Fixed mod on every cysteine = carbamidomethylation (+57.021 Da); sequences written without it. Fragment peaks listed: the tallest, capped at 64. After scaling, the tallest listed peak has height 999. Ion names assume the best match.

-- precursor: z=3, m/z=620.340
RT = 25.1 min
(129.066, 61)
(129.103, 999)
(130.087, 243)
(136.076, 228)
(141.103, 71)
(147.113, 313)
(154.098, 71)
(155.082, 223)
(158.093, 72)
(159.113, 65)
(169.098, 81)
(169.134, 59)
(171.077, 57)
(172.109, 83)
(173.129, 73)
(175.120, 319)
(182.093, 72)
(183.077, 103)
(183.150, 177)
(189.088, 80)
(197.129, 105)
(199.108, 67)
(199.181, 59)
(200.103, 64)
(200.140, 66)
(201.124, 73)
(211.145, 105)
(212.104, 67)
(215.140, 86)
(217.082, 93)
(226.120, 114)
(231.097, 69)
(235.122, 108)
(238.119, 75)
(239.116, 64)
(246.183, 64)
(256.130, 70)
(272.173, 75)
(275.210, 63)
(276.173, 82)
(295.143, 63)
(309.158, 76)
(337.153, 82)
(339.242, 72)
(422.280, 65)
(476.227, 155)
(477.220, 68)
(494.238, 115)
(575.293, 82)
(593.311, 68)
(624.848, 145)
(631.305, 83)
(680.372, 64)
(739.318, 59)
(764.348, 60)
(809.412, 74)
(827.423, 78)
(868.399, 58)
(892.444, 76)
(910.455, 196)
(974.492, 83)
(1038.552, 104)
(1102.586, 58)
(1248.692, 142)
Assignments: 129.103 y1-18, 147.113 y1, 130.087 y1-17, 910.455 y7, 624.848 y10^2, 1248.692 y10, 494.238 b6-18, 226.120 AGP internal, 1038.552 y8, 183.077 b2-17, 172.109 a2, 337.153 b4-17, 892.444 y7-18, 238.119 PAS-18 internal, 809.412 y6, 339.242 PLK internal, 182.093 b2-18, 256.130 PAS internal, 593.311 b7-18, 422.280 y3, 680.372 y5, 239.116 b3-18, 200.103 b2, 275.210 y2
Hits: {"QAGPASVPLKTEEEFKK": "very high"}
Bond coverage: 9 of 16; Organism: Cavia porcellus

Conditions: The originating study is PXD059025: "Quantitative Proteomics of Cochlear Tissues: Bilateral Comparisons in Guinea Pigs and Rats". Organisms in this study: Rattus norvegicus and Cavia porcellus. The sample: run type: fraction series; material: cochlea (whole tissue); health: healthy; extract: SDS-PAGE in-gel trypsin digest; fraction: gel slice 4. Peptides were generated by digestion with trypsin. Instrument: Q Exactive, HCD.